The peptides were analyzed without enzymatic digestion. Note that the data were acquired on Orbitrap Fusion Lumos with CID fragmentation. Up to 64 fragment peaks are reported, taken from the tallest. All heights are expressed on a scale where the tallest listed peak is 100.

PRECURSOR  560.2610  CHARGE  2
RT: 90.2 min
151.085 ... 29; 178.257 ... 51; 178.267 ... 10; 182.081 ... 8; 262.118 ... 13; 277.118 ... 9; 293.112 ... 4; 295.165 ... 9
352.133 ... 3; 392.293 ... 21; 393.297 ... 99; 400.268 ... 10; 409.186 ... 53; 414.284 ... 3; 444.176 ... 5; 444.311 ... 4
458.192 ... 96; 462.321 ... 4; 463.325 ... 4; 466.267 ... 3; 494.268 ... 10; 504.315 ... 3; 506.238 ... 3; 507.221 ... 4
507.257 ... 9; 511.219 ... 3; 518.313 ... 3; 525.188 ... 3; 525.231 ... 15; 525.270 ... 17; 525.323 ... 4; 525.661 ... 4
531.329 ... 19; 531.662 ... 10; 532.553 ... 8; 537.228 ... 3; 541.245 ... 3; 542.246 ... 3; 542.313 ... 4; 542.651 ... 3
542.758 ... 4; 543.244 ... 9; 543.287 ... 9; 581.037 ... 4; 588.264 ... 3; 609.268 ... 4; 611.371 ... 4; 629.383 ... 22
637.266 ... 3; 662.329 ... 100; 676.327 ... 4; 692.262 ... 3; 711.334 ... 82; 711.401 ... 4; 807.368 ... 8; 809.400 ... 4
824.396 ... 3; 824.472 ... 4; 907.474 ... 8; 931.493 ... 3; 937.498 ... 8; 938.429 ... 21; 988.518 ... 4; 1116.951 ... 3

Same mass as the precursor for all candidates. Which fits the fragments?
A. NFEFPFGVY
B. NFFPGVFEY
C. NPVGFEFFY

B, which is NFFPGVFEY. Matched b and y ions per candidate: 3 for A, 8 for B and 2 for C.

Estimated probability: 99%
Ions assigned:
- 662.33: b6
- 458.19: y3
- 711.33: y6
- 409.19: b3
- 262.12: b2
- 277.12: int FE
- 182.08: y1
- 809.40: b7
- 293.11: y2-H2O
- 506.24: b4